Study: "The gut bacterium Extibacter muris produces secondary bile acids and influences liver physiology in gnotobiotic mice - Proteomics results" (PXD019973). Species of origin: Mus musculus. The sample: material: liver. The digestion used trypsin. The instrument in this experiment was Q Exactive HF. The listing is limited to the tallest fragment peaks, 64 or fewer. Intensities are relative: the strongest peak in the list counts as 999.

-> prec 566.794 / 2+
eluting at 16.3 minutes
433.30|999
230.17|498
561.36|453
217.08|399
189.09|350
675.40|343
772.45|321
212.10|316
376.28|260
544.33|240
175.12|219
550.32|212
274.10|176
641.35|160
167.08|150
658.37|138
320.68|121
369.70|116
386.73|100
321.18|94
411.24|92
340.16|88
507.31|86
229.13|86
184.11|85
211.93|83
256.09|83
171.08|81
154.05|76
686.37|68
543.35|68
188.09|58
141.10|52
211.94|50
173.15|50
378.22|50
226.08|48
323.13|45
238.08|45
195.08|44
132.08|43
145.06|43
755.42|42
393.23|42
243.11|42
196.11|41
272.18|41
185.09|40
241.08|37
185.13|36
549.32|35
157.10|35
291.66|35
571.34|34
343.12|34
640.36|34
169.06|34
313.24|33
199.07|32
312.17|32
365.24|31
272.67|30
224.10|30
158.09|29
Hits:
#1 SEGSPNQGK[+229.1629] (confidence 0.99)
Mods: a TMT 6/10/11-plex tag on K9 | Molecular formula: C43[13C]4H78N13[15N]O18 | Intensity explained: 68% | Protein match: Ribosome-binding protein 1 (Rrbp1, Q99PL5) | Neutral mass: 1131.573 Da
Marked peaks: 145.06 internal GS, 157.10 internal SP-28, 167.08 internal SP-18, 184.11 internal PN-28, 185.09 internal SP, 189.09 a(2), 199.07 b(2)-18, 212.10 internal PN, 217.08 b(2), 230.17 intact tag, 243.11 internal NQ, 256.09 b(3)-18, 274.10 b(3), 340.16 internal PNQ, 343.12 b(4)-18, 376.28 y(1), 378.22 y(5)-17^2, 386.73 y(5)^2, 433.30 y(2), 543.35 y(3)-18, 544.33 y(3)-17, 561.36 y(3), 658.37 y(4)-17, 675.40 y(4), 755.42 y(5)-17, 772.45 y(5)